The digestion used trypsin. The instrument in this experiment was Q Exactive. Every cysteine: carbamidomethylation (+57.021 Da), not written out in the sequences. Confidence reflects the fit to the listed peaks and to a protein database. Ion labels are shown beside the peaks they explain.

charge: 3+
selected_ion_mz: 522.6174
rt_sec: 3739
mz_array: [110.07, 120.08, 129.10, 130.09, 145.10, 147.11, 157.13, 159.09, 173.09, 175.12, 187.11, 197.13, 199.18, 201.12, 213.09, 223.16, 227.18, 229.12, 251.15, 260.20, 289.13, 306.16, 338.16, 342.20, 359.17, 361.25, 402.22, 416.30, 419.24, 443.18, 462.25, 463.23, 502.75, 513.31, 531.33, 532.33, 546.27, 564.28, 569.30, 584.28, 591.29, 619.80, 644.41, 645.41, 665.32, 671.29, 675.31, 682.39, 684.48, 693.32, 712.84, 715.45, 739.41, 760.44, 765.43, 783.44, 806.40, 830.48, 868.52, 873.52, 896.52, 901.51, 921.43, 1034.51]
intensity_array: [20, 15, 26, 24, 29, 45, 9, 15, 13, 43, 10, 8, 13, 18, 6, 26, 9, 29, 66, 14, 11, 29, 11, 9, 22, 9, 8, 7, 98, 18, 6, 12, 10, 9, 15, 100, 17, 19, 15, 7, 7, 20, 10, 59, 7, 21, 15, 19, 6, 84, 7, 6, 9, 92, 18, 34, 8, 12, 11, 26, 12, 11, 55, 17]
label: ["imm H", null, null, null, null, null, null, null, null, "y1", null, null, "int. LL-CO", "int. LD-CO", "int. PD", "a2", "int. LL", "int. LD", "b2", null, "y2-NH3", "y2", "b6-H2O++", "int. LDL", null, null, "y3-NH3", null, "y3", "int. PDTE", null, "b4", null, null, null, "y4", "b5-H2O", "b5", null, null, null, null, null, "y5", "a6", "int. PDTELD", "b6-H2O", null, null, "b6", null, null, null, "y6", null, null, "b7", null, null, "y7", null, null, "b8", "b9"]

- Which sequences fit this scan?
  HLPDTELDLLLMR (0.99)

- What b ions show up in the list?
  b2, b4, b5, b6, b7, b8 and b9.

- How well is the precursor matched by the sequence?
  Expected m/z 522.6167; deviation +1.3 ppm.

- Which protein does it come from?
  Nucleotidyltransferase (GPY51_15495, A0A6L9JLK2), residues 246 to 258.

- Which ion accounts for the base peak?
  m/z 532.33, ion y4, the last 4 residues (LLMR), charge 1+.